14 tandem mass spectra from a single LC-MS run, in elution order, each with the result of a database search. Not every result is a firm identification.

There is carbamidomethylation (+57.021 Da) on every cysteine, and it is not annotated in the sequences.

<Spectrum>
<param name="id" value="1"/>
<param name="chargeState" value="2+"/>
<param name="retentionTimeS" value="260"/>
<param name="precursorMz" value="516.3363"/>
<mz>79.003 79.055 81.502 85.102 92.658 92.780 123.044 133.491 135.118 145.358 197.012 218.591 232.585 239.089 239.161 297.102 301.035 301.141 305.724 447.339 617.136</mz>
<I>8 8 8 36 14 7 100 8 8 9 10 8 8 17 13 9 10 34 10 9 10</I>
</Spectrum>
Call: none found

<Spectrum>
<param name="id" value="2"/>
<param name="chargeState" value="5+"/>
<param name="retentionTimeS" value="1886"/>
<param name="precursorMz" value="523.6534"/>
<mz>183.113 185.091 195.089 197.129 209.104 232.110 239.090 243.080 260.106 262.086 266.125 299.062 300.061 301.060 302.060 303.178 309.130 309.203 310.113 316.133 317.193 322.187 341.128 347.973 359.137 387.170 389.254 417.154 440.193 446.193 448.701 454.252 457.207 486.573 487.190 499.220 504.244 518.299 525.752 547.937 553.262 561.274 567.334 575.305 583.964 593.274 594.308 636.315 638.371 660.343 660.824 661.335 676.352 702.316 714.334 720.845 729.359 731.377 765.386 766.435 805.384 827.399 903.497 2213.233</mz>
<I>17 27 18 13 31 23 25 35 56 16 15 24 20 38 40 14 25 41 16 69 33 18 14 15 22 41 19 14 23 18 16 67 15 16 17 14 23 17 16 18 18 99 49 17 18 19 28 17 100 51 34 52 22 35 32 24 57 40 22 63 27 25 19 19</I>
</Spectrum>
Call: VCPTCQQVLAHGDASSHQALHAAR
Assignment confidence: probable
Modifications: only the fixed ones
Calculated monoisotopic mass: 2613.2289 Da
Error: +0.7 ppm
Protein: E3 ubiquitin-protein ligase ZNF598 (ZNF598, Q86UK7)
Stretches of unproven order: V1-C2, P3-V8, L9-A10, G12-S16, A22-R24
Fragment matches: 317.193: y(3), 454.252: y(4), 567.334: y(5), 638.371: y(6), 766.435: y(7), 903.497: y(8), 660.824: y(13)^2, 729.359: y(14)^2, 486.573: y(14)^3, 547.937: y(16)^3, 260.106: b(2), 720.845: y(14)-17^2, 440.193: b(4)-18, 232.110: a(2), 266.125: int. AHG, 310.113: int. HGD, 322.187: int. LAH, 341.128: int. CPT-18, 359.137: int. CPT, 417.154: int. CQQ

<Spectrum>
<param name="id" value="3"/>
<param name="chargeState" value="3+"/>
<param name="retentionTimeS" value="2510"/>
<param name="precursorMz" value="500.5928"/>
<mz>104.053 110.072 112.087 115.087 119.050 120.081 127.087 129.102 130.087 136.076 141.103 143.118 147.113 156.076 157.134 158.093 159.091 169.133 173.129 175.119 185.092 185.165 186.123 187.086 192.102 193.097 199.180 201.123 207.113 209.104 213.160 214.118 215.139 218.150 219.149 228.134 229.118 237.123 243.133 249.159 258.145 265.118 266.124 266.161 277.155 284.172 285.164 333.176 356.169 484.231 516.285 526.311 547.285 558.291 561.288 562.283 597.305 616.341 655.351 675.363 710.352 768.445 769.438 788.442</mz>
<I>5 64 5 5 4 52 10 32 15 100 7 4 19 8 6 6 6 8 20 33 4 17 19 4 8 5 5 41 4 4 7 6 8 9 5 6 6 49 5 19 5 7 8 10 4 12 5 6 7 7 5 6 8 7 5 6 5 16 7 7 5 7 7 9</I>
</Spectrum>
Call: FAHQLVYDELHK
Assignment confidence: probable
Modifications: none
Calculated monoisotopic mass: 1498.7569 Da
Error: -0.2 ppm
Protein: Muskelin (MKLN1, Q9UL63)
Stretches of unproven order: F1-H3, L5-L10
Fragment matches: 147.113: y(1), 284.172: y(2), 356.169: b(3), 484.231: b(4), 129.102: y(1)-18, 130.087: y(1)-17, 266.161: y(2)-18, 110.072: immonium H, 120.081: immonium F, 136.076: immonium Y

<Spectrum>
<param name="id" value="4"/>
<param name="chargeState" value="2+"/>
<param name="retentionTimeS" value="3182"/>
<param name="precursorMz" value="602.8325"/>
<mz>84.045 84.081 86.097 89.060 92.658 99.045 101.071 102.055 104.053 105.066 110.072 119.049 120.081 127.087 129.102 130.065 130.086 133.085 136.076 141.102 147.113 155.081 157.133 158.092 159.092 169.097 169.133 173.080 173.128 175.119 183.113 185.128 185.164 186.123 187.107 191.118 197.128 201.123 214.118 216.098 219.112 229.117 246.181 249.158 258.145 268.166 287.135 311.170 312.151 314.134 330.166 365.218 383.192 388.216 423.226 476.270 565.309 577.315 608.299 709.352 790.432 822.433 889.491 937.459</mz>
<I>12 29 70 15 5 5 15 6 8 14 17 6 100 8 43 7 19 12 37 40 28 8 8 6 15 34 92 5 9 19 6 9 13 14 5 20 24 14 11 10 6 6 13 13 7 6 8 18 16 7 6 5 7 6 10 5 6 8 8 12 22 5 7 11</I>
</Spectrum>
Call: no reliable match
Some peaks fit a peptide that may have been co-isolated: APVDITGQFEK/2 at m/z 602.81, with 147.113: y(1), 169.097: b(2), 268.166: b(3), 383.192: b(4), 423.226: y(3), 709.352: y(6), 822.433: y(7), 937.459: y(8)

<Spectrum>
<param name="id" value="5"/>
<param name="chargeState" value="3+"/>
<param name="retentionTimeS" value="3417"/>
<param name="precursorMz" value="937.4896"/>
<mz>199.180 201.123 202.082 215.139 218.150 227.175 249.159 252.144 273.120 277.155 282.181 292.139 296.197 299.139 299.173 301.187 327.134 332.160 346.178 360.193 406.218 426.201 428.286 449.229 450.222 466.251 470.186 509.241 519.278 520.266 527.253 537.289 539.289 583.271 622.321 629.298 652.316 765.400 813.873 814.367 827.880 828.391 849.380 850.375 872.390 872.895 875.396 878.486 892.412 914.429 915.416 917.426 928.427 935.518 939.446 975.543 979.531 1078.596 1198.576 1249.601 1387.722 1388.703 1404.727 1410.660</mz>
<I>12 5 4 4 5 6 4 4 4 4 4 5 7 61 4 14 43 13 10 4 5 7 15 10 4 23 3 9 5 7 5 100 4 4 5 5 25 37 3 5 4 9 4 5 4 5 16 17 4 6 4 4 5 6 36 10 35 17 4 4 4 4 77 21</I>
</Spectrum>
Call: no confident match

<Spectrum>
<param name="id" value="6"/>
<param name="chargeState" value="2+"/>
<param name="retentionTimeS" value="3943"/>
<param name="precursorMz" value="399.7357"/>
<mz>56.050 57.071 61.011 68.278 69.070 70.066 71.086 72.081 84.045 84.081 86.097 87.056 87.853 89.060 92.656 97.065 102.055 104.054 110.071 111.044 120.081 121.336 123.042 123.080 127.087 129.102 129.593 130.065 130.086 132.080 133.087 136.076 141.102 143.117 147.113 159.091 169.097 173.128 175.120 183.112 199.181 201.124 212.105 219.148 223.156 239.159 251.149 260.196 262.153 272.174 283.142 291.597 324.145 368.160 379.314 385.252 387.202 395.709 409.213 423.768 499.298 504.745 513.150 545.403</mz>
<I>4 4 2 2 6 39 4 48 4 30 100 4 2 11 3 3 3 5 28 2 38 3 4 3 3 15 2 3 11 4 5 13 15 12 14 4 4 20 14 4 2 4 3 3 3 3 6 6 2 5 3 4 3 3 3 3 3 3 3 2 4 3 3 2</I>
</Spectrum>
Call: none found

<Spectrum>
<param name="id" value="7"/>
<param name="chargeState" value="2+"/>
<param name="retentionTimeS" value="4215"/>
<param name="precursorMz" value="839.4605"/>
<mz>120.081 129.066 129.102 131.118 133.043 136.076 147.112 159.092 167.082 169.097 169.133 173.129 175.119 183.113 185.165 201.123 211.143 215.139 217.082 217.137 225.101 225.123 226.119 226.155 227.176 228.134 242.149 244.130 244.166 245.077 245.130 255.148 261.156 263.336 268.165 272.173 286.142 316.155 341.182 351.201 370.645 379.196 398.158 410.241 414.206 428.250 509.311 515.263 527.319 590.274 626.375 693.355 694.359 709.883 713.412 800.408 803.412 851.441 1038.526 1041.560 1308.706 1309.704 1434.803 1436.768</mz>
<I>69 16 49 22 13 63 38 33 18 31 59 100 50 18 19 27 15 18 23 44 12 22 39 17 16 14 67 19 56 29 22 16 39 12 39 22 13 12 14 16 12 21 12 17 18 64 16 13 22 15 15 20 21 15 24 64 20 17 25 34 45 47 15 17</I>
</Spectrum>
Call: LQQPAVLQPLASCPR
Assignment confidence: secure
Modifications: only the fixed ones
Calculated monoisotopic mass: 1676.9032 Da
Error: +1.9 ppm
Protein: Geranylgeranyl transferase type-2 subunit alpha (RABGGTA, Q92696)
Stretches of unproven order: L1-Q2, P4-V6, L7-Q8, P9-L10, A11-C13
Fragment matches: 175.119: y(1), 272.173: y(2), 590.274: y(5), 800.408: y(7), 1041.560: y(9), 1308.706: y(12), 1436.768: y(13), 242.149: b(2), 255.148: y(2)-17, 709.883: y(13)-18^2, 225.123: b(2)-17, 268.165: int. PAV, 410.241: int. QPLA, 509.311: int. PAVLQ, 133.043: immonium C(cam), 1309.704: y(12) iso1

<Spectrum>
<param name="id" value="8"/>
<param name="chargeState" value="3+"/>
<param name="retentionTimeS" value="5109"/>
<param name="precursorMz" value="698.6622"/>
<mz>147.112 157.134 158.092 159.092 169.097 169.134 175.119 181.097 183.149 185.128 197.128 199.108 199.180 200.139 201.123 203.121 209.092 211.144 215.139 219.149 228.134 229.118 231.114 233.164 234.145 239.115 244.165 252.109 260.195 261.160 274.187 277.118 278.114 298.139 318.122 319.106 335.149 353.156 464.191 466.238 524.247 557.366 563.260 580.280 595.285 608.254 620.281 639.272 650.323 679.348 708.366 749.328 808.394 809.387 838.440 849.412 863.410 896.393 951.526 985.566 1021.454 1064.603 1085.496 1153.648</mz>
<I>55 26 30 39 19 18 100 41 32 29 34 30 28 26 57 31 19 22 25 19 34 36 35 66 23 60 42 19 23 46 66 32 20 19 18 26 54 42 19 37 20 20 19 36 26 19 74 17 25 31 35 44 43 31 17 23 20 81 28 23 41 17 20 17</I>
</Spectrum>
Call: THNLNVEYNIFEGVECR
Assignment confidence: secure
Modifications: only the fixed ones
Calculated monoisotopic mass: 2092.9636 Da
Error: +0.5 ppm
Protein: Dihydropyrimidinase-related protein 4 (DPYSL4, O14531)
Stretches of unproven order: T1-H2, Y8-N9
Fragment matches: 175.119: y(1), 335.149: y(2), 464.191: y(3), 563.260: y(4), 620.281: y(5), 749.328: y(6), 896.393: y(7), 239.115: b(2), 353.156: b(3), 466.238: b(4), 580.280: b(5), 679.348: b(6), 808.394: b(7), 1085.496: b(9), 158.092: y(1)-17, 318.122: y(2)-17

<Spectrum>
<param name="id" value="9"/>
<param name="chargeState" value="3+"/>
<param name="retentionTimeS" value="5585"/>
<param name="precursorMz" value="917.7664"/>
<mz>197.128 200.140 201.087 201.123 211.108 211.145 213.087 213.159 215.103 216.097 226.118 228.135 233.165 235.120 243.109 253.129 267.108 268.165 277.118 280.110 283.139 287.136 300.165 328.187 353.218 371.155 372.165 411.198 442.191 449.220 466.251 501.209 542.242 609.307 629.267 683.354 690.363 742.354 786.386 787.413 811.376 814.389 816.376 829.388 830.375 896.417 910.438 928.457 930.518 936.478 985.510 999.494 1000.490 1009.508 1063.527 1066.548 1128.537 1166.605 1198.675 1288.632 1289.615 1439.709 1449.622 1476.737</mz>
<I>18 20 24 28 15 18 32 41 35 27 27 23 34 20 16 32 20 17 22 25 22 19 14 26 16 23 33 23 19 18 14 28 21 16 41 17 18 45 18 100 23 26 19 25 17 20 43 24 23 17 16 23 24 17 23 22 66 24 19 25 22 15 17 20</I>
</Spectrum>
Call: none found
Some peaks fit a peptide that may have been co-isolated: AYHEQLSVAEITNACFEPANQMVK/3 at m/z 917.43, with 372.165: b(3), 501.209: b(4), 629.267: b(5), 690.363: y(6), 742.354: b(6), 787.413: y(7), 829.388: b(7), 928.457: b(8), 999.494: b(9), 1063.527: y(9), 1128.537: b(10)

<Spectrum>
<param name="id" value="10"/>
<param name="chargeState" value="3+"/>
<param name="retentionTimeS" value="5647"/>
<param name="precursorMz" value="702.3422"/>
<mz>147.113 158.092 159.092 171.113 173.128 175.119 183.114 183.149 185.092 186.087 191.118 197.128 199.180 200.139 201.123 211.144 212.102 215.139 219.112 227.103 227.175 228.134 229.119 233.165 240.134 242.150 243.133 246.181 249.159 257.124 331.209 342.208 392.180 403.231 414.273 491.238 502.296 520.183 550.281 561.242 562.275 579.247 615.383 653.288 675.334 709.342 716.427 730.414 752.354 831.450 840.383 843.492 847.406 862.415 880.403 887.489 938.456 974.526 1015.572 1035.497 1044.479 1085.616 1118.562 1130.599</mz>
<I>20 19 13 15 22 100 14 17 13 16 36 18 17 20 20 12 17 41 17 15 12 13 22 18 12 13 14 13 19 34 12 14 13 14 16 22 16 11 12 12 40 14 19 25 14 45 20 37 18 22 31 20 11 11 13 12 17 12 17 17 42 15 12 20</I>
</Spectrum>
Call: AANIPEHNTIGFMFACVGR
Assignment confidence: secure
Modifications: only the fixed ones
Calculated monoisotopic mass: 2103.9983 Da
Error: +3.1 ppm
Protein: F-box only protein 22 (FBXO22, Q8NEZ5)
Stretches of unproven order: A1-N3, I4-N8, T9-I10, V17-G18
Fragment matches: 175.119: y(1), 331.209: y(3), 491.238: y(4), 562.275: y(5), 709.342: y(6), 840.383: y(7), 1044.479: y(9), 257.124: b(3), 847.406: b(8), 1118.562: b(11), 158.092: y(1)-17

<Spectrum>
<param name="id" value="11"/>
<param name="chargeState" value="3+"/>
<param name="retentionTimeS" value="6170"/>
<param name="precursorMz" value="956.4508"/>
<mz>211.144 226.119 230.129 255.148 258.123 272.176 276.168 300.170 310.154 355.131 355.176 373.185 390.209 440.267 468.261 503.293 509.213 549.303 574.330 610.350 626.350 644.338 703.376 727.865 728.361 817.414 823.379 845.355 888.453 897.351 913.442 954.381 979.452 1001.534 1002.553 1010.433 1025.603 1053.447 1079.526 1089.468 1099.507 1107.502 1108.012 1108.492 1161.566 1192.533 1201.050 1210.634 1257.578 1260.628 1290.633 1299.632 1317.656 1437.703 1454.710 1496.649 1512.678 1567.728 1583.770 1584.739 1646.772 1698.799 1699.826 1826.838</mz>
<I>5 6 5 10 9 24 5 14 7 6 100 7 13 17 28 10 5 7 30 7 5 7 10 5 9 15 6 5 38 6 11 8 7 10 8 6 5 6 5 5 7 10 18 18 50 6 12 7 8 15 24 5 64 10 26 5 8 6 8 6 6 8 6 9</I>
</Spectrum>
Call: unknown

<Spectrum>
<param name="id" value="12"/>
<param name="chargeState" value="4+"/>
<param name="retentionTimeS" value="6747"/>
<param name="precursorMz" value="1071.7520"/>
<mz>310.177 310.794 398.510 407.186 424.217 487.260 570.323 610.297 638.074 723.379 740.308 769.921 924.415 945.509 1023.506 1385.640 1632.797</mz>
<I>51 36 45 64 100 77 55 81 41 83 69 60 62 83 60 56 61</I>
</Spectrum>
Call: HTWSNNLAVLECLQDVREPENEISSDCNHLLWNYK
Assignment confidence: uncertain
Fragment matches: 310.177: y(2), 424.217: y(3), 610.297: y(4), 723.379: y(5), 487.260: y(7)^2, 740.308: b(6), 924.415: b(8), 1023.506: b(9), 407.186: b(3)-18

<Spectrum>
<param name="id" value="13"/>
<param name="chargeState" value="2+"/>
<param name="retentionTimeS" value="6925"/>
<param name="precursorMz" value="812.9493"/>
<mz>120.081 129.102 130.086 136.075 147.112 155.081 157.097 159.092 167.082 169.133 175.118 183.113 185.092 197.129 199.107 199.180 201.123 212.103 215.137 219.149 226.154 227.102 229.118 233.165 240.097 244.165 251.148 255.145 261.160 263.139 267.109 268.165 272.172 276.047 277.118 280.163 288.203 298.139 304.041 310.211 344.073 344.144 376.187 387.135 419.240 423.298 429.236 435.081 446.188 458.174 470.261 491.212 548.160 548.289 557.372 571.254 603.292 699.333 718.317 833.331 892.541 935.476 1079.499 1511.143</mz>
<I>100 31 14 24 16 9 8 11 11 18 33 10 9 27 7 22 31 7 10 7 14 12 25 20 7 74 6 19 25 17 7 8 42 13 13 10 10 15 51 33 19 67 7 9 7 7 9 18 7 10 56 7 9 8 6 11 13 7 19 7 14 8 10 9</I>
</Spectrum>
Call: LDDIFEPVLIPEPK
Assignment confidence: favoured
Fragment matches: 147.112: y(1), 244.165: y(2), 470.261: y(4), 892.541: y(8), 229.118: b(2), 344.144: b(3), 129.102: y(1)-18, 130.086: y(1)-17, 226.154: y(2)-18, 201.123: a(2), 310.211: int. PVL, 376.187: int. DIF, 423.298: int. PVLI, 491.212: int. DDIF, 120.081: immonium F

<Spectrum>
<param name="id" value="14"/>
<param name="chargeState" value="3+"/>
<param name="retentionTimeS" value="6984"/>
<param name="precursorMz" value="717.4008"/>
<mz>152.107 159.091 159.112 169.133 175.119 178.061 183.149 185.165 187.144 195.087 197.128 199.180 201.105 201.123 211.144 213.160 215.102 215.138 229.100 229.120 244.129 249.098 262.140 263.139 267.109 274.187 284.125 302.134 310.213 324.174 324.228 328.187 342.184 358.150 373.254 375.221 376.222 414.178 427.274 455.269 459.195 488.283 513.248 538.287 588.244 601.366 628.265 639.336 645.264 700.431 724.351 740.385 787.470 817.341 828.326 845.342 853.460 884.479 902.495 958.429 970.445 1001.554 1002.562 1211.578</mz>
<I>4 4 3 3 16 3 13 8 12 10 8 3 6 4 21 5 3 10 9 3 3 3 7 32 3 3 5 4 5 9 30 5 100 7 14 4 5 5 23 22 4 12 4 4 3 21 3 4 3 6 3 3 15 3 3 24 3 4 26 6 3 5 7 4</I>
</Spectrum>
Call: no confident match

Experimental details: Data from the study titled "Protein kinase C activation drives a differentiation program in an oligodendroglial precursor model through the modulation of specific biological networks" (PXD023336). Origin (species): Homo sapiens. The study examines how protein kinase C stimulation by phorbol ester (PMA) drives differentiation of the MO3.13 human oligodendroglial cell line, using label-free shotgun proteomics. Only untreated control runs are present in this set. Recorded for this sample: strain: MO3.13 oligodendroglial cell line; material: cells; treatment: untreated control; medium: DMEM high glucose with 10% FBS. The enzyme used for digestion was trypsin. Data were collected with HCD fragmentation on Q Exactive.